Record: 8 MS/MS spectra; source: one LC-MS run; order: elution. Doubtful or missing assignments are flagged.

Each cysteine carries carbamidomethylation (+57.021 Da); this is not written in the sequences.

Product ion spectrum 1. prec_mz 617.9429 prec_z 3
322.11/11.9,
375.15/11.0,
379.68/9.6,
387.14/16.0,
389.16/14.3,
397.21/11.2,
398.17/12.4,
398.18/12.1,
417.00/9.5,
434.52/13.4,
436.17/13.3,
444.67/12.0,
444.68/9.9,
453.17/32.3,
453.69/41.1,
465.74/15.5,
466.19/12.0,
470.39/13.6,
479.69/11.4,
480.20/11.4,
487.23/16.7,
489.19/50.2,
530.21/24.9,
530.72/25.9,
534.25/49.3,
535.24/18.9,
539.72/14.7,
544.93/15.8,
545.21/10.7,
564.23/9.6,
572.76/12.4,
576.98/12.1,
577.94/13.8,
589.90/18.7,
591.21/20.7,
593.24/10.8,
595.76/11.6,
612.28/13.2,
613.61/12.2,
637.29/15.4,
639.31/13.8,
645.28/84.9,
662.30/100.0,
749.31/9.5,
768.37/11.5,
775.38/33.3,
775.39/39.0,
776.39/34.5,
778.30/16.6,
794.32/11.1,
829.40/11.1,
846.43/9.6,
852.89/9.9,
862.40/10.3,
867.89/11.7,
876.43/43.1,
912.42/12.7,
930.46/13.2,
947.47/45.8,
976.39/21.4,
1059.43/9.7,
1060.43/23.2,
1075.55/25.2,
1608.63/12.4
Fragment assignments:
b3-H2O: 322.11
b6++: 389.16
b7-NH3++: 444.68
y9-NH3++: 465.74
b8-H2O++: 479.69
b8-NH3++: 480.20
int(WQAT): 487.23
b9-H2O++: 530.21
b9-NH3++: 530.72
y5: 534.25
b5: 591.21
b10++: 595.76
p-NH3+++: 612.28
y6-NH3: 645.28
y6: 662.30
y7: 775.39
y8: 876.43
y9-NH3: 930.46
y9: 947.47
b8: 976.39
b9-H2O: 1059.43
b9-NH3: 1060.43
y10: 1075.55
Peptide call: SDHHNWQATLQNESGK (high, 90%)
Calculated mass: 1850.8296 Da
Peptide ends: one end was not made by the enzyme
Residues whose order the peaks leave open: S1-N5, N12-K16

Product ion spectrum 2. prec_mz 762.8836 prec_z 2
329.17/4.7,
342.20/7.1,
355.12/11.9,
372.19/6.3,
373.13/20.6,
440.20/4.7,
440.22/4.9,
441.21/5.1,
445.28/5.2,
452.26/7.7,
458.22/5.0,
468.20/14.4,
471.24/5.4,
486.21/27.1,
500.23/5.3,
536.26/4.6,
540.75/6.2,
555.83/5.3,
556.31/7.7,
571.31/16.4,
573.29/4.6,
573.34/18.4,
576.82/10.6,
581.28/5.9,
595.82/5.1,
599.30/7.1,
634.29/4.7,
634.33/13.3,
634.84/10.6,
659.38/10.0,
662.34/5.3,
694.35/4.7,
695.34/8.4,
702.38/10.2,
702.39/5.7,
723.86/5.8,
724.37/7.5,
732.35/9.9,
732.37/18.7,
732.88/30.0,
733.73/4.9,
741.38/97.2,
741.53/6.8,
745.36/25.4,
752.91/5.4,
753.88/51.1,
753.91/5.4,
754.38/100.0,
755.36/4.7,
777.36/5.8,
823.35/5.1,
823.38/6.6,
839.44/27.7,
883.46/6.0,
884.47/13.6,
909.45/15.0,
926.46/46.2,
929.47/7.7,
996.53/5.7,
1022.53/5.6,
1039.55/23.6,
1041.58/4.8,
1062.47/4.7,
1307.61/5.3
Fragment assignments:
int(DLL): 342.20
b3-H2O: 355.12
b3: 373.13
y3: 445.28
a4: 458.22
b4-H2O: 468.20
b4: 486.21
b9++: 540.75
y4-NH3: 556.31
y4: 573.34
y9++: 576.82
b5-H2O: 581.28
b5: 599.30
y10++: 634.33
y5: 702.39
p-H2O++: 753.88
p-NH3++: 754.38
b7: 823.38
y6: 839.44
y7-NH3: 909.45
y7: 926.46
y8-NH3: 1022.53
y8: 1039.55
b9-H2O: 1062.47
Peptide call: EQDLLSHEQK[Carbamyl]VR (high, 90%)
Calculated mass: 1523.7692 Da
Residues whose order the peaks leave open: E1-Q2, K10-R12

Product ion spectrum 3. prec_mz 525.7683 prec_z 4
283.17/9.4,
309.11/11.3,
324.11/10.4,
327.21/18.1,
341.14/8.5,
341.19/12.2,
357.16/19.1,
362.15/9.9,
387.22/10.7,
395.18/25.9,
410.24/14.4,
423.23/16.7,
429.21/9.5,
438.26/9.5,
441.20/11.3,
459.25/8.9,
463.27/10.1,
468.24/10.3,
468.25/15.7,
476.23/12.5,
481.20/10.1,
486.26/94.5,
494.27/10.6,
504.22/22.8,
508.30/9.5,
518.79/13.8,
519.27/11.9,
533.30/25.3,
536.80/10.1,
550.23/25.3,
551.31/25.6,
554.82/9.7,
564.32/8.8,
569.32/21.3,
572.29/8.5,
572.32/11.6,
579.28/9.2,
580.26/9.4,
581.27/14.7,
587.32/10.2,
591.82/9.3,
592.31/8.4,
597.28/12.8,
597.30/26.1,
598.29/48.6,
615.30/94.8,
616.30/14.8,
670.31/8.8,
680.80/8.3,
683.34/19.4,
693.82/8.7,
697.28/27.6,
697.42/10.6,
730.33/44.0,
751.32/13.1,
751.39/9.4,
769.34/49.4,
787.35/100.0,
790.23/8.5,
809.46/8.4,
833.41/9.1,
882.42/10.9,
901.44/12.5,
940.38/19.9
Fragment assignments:
y6-NH3++: 357.16
y4-H2O: 468.25
y4: 486.26
int(PMQF): 504.22
b5-H2O: 551.31
b5: 569.32
y10-H2O++: 579.28
b10-H2O++: 591.82
b10-NH3++: 592.31
y5-H2O: 597.30
y5: 615.30
int(PTKPMQ): 683.34
y12-NH3++: 693.82
b6: 697.42
y6: 730.33
y7-H2O: 769.34
y7: 787.35
y8-H2O: 882.42
Peptide call: ELKPTKPMQFLGDEET[Dehydrated]VR (very low, 25%); alternatively ELKPTKPMQFLGDEE[Dehydrated]TVR (very low, 15%)

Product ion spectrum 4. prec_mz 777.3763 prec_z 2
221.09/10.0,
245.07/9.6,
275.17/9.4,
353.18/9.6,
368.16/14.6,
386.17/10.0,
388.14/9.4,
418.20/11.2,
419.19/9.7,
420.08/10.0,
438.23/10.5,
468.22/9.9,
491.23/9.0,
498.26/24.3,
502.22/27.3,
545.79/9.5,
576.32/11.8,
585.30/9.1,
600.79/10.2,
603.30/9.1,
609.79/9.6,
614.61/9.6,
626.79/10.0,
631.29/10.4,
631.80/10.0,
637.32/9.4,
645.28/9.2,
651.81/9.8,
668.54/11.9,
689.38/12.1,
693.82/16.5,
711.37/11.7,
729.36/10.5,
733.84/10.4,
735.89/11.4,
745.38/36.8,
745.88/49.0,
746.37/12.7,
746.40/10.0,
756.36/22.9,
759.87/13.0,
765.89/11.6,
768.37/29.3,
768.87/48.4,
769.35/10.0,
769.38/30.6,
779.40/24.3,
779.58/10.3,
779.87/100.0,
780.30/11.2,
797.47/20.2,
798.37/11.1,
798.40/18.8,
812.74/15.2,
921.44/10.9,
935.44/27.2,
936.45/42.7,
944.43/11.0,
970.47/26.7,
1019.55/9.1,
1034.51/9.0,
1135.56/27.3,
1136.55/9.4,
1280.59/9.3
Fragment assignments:
y2: 275.17
b4: 419.19
y8++: 468.22
b5-H2O: 502.22
y11-H2O++: 609.79
b12-H2O++: 631.29
y6: 711.37
p-CH4SO++: 745.38
p-CH4SO++ 13C: 745.88
b7: 756.36
p-H2O++: 768.37
p-NH3++: 768.87
y7: 798.40
y8: 935.44
y9: 1034.51
y10: 1135.56
Peptide call: GLM[Oxidation]TTVHSYTATQK (high, 85%)
Calculated mass: 1552.7555 Da
Peptide ends: one end was not made by the enzyme
Residues whose order the peaks leave open: G1-T4, Y9-T12, Q13-K14

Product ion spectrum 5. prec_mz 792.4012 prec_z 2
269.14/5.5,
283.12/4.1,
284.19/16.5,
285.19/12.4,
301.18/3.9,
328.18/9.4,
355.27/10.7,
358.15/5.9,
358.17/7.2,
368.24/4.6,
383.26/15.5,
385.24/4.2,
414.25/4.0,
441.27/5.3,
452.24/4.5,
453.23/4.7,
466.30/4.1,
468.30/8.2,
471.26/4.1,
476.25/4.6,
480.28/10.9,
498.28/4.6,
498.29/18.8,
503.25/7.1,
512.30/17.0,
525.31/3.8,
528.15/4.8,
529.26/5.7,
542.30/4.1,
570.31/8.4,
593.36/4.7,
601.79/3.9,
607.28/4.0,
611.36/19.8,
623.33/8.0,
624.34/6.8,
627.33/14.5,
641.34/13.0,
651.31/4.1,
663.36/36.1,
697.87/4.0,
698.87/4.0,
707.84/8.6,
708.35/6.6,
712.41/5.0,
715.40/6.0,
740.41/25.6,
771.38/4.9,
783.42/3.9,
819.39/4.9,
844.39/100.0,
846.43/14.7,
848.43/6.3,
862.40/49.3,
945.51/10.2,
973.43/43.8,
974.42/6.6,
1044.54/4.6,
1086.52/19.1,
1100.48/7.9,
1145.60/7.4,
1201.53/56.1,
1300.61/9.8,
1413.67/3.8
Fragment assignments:
b3: 284.19
int(LVD): 328.18
a4: 355.27
int(DLE): 358.15
b4: 383.26
int(LVDL): 441.27
y4: 476.25
b5-H2O: 480.28
b5: 498.29
b6-H2O: 593.36
y5: 607.28
b6: 611.36
b7: 740.41
y8: 844.39
y9: 973.43
y10: 1086.52
y11: 1201.53
y12: 1300.61
Peptide call: AVLVDLEPGT[Dehydrated]MDSVR (moderate, 80%)

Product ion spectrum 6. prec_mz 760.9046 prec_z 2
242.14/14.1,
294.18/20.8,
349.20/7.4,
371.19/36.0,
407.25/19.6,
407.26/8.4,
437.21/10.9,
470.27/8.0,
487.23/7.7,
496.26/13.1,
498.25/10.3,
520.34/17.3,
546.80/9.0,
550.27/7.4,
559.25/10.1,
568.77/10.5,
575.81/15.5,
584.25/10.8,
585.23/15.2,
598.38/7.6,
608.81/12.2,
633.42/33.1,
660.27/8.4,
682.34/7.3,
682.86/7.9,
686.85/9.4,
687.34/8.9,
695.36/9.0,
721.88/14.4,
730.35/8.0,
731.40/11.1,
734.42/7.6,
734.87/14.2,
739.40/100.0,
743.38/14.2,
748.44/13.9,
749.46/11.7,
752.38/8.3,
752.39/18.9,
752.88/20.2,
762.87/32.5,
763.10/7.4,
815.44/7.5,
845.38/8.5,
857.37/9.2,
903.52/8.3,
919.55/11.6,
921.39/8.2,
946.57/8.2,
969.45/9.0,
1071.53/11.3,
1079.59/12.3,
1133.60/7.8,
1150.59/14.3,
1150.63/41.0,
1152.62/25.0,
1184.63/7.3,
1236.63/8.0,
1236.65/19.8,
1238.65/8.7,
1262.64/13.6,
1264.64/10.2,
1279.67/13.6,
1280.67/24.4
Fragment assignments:
y2: 294.18
b3: 371.19
y3: 407.26
y4: 520.34
y9++: 575.81
b5-H2O: 584.25
b5-NH3: 585.23
y5: 633.42
y11-H2O++: 695.36
y6: 748.44
p-NH3++: 752.39
y7: 919.55
y8: 1079.59
y9-NH3: 1133.60
y9: 1150.63
y10-NH3: 1262.64
y10: 1279.67
Peptide call: LQEACK[Carbamyl]DILLFK (high, 90%)
Calculated mass: 1519.8069 Da
Residues whose order the peaks leave open: L1-Q2, F11-K12

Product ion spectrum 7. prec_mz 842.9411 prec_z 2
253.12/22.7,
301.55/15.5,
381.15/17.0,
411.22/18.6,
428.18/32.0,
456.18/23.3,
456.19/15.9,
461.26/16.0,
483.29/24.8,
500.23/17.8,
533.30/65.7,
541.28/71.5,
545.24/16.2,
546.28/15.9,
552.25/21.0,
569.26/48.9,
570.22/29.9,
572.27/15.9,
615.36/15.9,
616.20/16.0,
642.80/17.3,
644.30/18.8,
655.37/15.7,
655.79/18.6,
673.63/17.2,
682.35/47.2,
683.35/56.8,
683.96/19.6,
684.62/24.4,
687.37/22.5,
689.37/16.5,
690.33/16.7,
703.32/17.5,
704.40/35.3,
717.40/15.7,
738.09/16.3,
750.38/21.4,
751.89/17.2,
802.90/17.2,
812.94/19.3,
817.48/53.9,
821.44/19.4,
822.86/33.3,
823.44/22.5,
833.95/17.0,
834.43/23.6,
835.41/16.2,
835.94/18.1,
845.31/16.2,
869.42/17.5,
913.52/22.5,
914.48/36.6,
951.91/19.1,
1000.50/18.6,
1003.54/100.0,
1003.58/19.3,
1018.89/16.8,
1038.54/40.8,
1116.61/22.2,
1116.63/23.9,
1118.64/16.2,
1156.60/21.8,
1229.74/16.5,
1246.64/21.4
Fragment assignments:
b4: 456.19
y5: 533.30
b5: 569.26
y11++: 615.36
b6: 682.35
y6-NH3: 687.37
b13-H2O++: 690.33
y6: 704.40
y7: 817.48
p-H2O++: 833.95
p-NH3++: 834.43
y9: 1003.54
y10: 1116.63
Peptide call: GPDWILGEIK[Carbamyl]TSGLR (low, 40%)

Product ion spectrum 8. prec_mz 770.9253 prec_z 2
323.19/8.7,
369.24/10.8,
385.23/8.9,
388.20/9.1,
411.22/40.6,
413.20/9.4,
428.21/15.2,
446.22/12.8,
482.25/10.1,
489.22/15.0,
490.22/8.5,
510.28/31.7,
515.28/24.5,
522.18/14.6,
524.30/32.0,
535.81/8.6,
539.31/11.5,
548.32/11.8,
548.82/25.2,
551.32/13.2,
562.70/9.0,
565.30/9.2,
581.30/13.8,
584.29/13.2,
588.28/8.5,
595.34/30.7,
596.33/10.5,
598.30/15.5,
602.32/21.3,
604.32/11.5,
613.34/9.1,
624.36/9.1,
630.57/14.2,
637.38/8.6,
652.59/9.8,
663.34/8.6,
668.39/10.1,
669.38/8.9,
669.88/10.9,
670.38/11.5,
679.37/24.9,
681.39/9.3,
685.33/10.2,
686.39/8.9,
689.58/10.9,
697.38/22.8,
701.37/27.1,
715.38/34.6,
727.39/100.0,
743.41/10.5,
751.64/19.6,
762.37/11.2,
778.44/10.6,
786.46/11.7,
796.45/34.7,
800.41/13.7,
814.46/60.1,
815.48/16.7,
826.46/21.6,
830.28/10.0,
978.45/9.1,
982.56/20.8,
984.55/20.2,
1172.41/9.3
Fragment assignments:
int(PALE): 411.22
y4-H2O: 428.21
y4: 446.22
b5: 515.28
b6-H2O: 584.29
int(PALEIA): 595.34
b6: 602.32
b7-H2O: 697.38
b7: 715.38
y7: 727.39
a8: 786.46
b8-H2O: 796.45
b8: 814.46
y8: 826.46
b10: 982.56
Peptide call: ISSVQSIVPALEIAN (high, 90%)
Calculated mass: 1539.8508 Da
Peptide ends: one end was not made by the enzyme
Residues whose order the peaks leave open: I1-Q5, P9-A10, E12-N15

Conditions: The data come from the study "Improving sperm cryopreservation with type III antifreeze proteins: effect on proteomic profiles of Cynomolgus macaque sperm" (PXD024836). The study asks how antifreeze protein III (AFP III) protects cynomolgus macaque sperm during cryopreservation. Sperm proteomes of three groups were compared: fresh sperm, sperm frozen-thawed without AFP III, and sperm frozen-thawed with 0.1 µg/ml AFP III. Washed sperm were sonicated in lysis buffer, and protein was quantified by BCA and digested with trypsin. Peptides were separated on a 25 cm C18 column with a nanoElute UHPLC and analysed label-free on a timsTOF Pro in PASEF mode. The sample: organism: Macaca fascicularis; material: sperm. The sample was digested using trypsin. The mass spectrometer was timsTOF Pro.